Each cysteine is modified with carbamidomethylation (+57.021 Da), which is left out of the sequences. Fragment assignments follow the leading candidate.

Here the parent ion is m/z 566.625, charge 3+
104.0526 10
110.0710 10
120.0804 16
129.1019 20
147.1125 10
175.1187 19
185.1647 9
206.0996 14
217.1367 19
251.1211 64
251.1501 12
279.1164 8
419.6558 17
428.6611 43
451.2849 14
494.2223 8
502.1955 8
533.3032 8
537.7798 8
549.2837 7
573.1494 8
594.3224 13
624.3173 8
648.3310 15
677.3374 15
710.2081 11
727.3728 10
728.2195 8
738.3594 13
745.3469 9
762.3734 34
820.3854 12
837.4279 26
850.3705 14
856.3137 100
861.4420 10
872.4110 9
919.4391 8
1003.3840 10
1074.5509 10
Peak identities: {"imm M": 104.0526, "imm H": 110.0710, "y1": 175.1187, "a2": 217.1367, "y4": 533.3032, "y10++": 537.7798, "y11++": 594.3224, "b5": 624.3173, "y5": 648.3310, "y13++": 727.3728, "b7": 738.3594, "y6-NH3": 745.3469, "y6": 762.3734, "b8": 837.4279, "y7": 861.4420, "y10": 1074.5509}
Candidate: MIEHLGGVVNDETKR
Estimated probability: 99%
Modifications: none | Elemental formula: C71H120N22O24S | Bonds covered: 9 of 14 | Observed mass: 1696.853 Da

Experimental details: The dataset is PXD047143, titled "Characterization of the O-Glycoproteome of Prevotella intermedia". The sample was prepared from Prevotella intermedia ATCC 25611 = DSM 20706. Recorded for this sample: strain: ATCC 25611. Digested with trypsin. The mass spectrometer used for acquisition was Orbitrap Fusion Lumos.